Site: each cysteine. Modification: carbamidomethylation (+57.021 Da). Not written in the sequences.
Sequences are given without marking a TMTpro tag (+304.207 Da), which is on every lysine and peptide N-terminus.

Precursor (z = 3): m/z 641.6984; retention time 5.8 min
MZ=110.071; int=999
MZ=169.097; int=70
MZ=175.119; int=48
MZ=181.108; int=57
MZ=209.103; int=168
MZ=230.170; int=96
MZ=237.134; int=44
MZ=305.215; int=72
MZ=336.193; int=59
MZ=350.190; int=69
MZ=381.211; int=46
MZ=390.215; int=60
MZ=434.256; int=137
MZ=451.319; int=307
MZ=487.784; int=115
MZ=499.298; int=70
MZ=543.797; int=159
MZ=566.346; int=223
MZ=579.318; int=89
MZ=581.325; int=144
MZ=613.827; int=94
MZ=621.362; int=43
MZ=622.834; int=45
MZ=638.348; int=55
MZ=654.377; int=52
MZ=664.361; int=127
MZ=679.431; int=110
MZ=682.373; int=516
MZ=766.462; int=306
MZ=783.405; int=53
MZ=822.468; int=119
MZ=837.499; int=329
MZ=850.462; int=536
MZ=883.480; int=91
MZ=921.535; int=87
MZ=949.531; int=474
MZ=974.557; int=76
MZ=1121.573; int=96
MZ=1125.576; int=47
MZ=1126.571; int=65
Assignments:
  110.071 Imm-H
  850.462 b_5
  682.373 b_3
  949.531 b_6
  837.499 y_5
  451.319 y_1
  766.462 y_4
  566.346 y_2
  209.103 int. HA
  543.797 b_7++
  581.325 b_2
  434.256 b_1
  664.361 b_3-H2O
  822.468 a_5
  487.784 y_6++
  679.431 y_3
  613.827 b_9-H2O++
  579.318 b_8++
  921.535 a_6
  974.557 y_6
  305.215 cleaved tag
  169.097 int. PA
  181.108 int. HA-CO
  654.377 a_3
  622.834 b_9++
  237.134 int. VH
  621.362 y_9++
Putative peptide: EFTPAVHASLDK (confidence 99%)
Molecular formula: C75[13C]14H141N17[15N]4O25 | Theoretical neutral mass: 1922.0759 Da | Share of listed intensity explained: 87% | Bond coverage: 10 of 11 | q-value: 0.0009 | Source protein: Hemoglobin subunit alpha (HBA1, P69905) | Protein positions: 117-128 | Organism: Homo sapiens | Observed mass: 1922.073 Da | Cleavage: one end was not made by the enzyme | Residues whose order the peaks leave open: P4-A5

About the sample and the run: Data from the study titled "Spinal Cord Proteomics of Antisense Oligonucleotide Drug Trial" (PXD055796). Organism of origin: Homo sapiens. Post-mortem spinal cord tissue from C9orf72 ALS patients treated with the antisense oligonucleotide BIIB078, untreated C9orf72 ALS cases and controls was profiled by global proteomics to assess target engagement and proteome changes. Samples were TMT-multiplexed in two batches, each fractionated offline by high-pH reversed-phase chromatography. The sample was digested using trypsin. The mass spectrometer used was Orbitrap Astral, with HCD as the fragmentation method.